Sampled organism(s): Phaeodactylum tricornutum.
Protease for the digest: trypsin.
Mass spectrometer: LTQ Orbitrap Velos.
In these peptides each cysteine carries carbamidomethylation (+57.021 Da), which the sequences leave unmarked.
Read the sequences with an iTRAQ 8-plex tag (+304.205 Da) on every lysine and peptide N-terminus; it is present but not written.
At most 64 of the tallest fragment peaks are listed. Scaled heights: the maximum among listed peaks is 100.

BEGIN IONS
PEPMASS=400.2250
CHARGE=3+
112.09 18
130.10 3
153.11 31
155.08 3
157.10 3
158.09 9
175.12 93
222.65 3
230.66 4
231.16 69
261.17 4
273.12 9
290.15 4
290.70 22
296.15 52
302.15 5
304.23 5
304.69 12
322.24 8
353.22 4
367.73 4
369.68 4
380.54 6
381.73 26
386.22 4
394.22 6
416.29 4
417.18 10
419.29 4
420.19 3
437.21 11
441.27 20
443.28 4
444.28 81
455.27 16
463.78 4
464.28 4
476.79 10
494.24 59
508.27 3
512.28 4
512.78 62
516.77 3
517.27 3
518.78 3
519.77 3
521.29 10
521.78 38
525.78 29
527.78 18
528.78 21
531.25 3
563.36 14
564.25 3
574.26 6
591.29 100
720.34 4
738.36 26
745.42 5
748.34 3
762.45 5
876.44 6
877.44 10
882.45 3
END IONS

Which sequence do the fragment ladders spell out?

A neutral mass of 1197.653 Da follows from the precursor at m/z 400.2250 with charge 3+.

For the y series, read from the C-terminus and start from water plus a proton (19.018):
y1 175.12: +156.10 = R
y2 290.15: +115.03 = D
y3 437.21: +147.06 = F
y4 494.24: +57.03 = G
y5 591.29: +97.05 = P
y6 738.36: +147.07 = F
Subtracting the last y ion from MH+: 460.30 = R with the terminal +304.21

For the matched peptide, RFPGFDR, the calculated mass is 1197.656 Da.

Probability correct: 0.99
Explained peaks: y1 (175.12), y2 (290.15), y3 (437.21), y4 (494.24), y5 (591.29), y5++ (296.15), y6 (738.36), y6++ (369.68), b1++ (231.16), b2++ (304.69), b3++ (353.22), b4 (762.45), b4++ (381.73), b5++ (455.27), b6++ (512.78), y1-NH3 (158.09), y2-NH3 (273.12), y3-NH3 (420.19), y5-NH3 (574.26), y6-H2O (720.34), b4-NH3 (745.42), precursor-H2O+++ (394.22), internal-PG (155.08), internal-FPG (302.15), internal-PGFD (417.18), imm R-NH3 (112.09)